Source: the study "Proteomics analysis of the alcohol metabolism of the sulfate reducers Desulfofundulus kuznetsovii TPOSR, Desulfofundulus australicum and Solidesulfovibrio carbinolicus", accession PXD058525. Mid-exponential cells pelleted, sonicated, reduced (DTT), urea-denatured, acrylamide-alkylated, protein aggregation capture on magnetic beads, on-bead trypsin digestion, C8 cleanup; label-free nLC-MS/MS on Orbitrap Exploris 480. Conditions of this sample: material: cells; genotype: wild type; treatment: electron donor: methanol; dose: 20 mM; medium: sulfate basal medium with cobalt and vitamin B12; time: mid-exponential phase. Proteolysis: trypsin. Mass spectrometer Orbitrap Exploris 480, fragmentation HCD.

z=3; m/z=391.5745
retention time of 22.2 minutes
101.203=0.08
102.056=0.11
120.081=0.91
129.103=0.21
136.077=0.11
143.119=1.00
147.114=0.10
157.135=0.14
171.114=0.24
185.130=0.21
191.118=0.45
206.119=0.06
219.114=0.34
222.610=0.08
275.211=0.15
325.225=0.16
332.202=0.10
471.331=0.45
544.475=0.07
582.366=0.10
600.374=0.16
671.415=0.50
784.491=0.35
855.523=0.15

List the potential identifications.
AVFALAEPVKK
Confidence in the match: near certain, 99%

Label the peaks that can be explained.
imm(E) = 102.06 | imm(F) = 120.08 | y1-H2O = 129.10 | a2 = 143.12 | y1 = 147.11 | int. AL-CO = 157.14 | b2 = 171.11 | int. AL = 185.13 | int. FA-CO = 191.12 | int. FA = 219.11 | y2 = 275.21 | int. PVK = 325.23 | int. FAL = 332.20 | y4 = 471.33 | y5-H2O = 582.37 | y5 = 600.37 | y6 = 671.42 | y7 = 784.49 | y8 = 855.52